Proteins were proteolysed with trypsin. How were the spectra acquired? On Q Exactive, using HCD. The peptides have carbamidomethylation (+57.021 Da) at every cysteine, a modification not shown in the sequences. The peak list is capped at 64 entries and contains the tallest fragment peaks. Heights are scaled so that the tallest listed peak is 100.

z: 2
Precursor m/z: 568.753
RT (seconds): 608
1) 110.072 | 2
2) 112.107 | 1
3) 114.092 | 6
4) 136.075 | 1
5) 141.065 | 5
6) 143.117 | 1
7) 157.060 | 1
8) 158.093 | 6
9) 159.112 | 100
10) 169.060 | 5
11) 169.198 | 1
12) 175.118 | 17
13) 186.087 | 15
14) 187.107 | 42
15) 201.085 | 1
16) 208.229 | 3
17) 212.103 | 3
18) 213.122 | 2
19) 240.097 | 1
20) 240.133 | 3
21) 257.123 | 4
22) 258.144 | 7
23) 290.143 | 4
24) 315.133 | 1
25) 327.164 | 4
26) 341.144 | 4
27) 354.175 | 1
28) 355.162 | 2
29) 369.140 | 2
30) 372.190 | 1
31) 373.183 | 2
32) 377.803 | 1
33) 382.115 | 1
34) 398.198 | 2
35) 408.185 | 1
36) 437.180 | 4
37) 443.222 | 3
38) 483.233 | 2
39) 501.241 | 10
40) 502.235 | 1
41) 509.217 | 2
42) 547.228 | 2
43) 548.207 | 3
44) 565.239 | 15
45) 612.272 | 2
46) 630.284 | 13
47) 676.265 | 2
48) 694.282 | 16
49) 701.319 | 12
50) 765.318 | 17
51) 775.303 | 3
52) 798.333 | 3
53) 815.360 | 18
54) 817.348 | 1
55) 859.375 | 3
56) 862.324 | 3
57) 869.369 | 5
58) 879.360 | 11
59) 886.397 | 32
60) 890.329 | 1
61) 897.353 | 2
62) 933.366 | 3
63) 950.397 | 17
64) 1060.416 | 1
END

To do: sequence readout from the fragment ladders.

The precursor is at m/z 568.753, its charge is 2+, and its neutral mass is 1135.491 Da.

The y series goes from the C-terminus, and its starting value is water plus a proton (19.018):
y1 175.118: +156.100 = R
y2 290.143: +115.025 = D
y3 437.180: +147.037 = M(+15.99)
y4 565.239: +128.059 = Q
y5 694.282: +129.043 = E
y6 765.318: +71.036 = A
y7 879.360: +114.042 = N
y8 950.397: +71.037 = A
Spacing between the final y ion and MH+: 186.10 = tentatively S + V, order unknown

b series, read from the N-terminus, starting from a proton (1.007):
b2 187.107: +186.100 = tentatively S + V, order unknown
b3 258.144: +71.037 = A
b4 372.190: +114.046 = N
b5 443.222: +71.032 = A

That gives [186.100 Da]ANAEQM[Oxidation]DR; these steps do not settle the rest.

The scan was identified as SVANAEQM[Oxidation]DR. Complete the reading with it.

Gap 186.100 -> SV (186.100)
Calculated mass 1135.493 Da; observed 1135.491 Da.

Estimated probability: 0.99
Annotated peaks: y1-NH3 (158.093), a2 (159.112), y1 (175.118), int. AN (186.087), b2 (187.107), int. AE (201.085), b3-H2O (240.133), int. ANA (257.123), b3 (258.144), y2 (290.143), b4-H2O (354.175), b4-NH3 (355.162), b4 (372.190), y3-CH4SO (373.183), y3 (437.180), b5 (443.222), y4-CH4SO (501.241), y4-H2O (547.228), y4-NH3 (548.207), y4 (565.239), y5-CH4SO (630.284), y5-H2O (676.265), y5 (694.282), y6-CH4SO (701.319), y6 (765.318), y7-CH4SO (815.360), y7 (879.360), y8-CH4SO (886.397), y8-NH3 (933.366), y8 (950.397)